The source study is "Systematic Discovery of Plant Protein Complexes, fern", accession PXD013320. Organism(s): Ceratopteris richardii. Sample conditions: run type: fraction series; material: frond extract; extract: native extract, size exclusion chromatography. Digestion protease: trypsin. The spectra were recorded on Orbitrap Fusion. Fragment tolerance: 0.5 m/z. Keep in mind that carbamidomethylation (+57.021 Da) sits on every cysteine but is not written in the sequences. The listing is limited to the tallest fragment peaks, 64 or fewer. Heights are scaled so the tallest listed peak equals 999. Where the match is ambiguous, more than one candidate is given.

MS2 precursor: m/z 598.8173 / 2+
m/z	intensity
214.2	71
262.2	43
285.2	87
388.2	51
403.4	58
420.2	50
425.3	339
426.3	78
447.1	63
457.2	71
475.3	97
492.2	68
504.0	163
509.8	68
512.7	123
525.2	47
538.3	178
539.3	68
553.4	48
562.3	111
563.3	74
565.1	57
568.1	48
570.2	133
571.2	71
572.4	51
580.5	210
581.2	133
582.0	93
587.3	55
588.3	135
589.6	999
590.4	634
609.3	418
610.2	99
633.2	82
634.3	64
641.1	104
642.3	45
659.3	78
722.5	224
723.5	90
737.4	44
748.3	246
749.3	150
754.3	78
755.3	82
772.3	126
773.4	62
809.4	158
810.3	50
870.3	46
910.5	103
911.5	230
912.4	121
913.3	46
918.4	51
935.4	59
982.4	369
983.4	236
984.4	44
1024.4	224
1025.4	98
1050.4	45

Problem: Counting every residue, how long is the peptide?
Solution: The peptide is 11 residues long.

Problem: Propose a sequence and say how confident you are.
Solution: {"TANTSLAIYSR": "99%"}

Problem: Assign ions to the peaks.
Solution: y2 262.2, b4 388.2, y3 425.3, y3 isotope 426.3, b5-H2O 457.2, b5 475.3, y9++ 512.7, y4 538.3, y4 isotope 539.3, b6-H2O 570.2, b6 588.3, precursor-H2O++ 589.6, y5 609.3, y5 isotope 610.2, b7 659.3, y6 722.5, y6 isotope 723.5, b8-H2O 754.3, b8 772.3, b8 isotope 773.4, y7 809.4, y7 isotope 810.3, y8 910.5, b9-NH3 918.4, b9 935.4, y9 1024.4, y9 isotope 1025.4

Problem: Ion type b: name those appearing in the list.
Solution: b4, b5, b6, b7, b8 and b9.

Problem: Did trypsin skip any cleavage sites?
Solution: No site was missed.

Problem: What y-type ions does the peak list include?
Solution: y2, y3, y4, y5, y6, y7, y8 and y9.

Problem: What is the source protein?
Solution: Ribulose bisphosphate carboxylase large chain (rbcL, A0A097A054), residues 275 to 285; it is shared, with other genes numbering 9.